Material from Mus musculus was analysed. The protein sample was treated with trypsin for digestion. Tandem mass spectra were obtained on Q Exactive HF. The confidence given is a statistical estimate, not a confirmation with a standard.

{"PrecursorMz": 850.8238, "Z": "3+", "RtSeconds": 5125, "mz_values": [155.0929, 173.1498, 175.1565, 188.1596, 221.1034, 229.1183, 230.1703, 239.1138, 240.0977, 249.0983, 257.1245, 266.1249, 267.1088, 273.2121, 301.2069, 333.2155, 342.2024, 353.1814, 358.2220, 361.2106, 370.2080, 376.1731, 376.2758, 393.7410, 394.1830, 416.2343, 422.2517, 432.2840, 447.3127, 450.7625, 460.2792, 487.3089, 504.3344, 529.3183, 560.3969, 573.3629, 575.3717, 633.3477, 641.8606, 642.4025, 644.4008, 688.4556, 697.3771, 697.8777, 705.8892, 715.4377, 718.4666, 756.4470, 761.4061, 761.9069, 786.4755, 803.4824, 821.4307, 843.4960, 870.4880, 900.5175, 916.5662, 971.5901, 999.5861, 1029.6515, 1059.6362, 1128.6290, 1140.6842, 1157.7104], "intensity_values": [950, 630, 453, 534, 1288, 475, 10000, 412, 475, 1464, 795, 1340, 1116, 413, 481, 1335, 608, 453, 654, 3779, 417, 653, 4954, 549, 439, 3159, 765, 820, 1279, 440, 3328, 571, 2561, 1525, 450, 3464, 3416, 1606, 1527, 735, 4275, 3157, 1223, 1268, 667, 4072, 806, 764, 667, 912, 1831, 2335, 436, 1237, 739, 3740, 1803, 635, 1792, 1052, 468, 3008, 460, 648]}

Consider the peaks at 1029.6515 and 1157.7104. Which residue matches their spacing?
Peak-to-peak difference 128.0589; matches glutamine (Q), residue mass 128.0586.

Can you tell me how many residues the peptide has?
20 residues in total.

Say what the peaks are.
  229.1183 int VE
  230.1703 whole tag
  239.1138 int EH-28
  249.0983 int EH-18
  257.1245 int QQ
  266.1249 int HQ
  267.1088 int EH
  333.2155 a1
  342.2024 int LLD
  361.2106 b1
  370.2080 int QQL
  376.2758 y1
  394.1830 int HQQ
  432.2840 a2
  460.2792 b2
  487.3089 y2-17
  504.3344 y2
  573.3629 b3
  575.3717 y3
  633.3477 b11^2
  644.4008 b4
  688.4556 y4
  697.3771 b12^2
  697.8777 b12^2 isotope
  715.4377 b5
  761.4061 b13^2
  761.9069 b13^2 isotope
  786.4755 b6
  803.4824 y5
  843.4960 b7
  900.5175 b8
  916.5662 y6
  971.5901 a9
  999.5861 b9
  1029.6515 y7
  1128.6290 b10
  1140.6842 y8-17
  1157.7104 y8

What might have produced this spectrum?
[+229.1629]-MVLAAAGGVEHQQLLDLAQK[+229.1629] 99%
Probably co-isolated: [+229.1629]-ADLINNLGTIAK[+229.1629], 2+, precursor 851.02. Ions: b2 416.2343, y2 447.3127, b3 529.3183, y3 560.3969, b4 642.4025, y5 718.4666, b5 756.4470, b6 870.4880, y8 1059.6362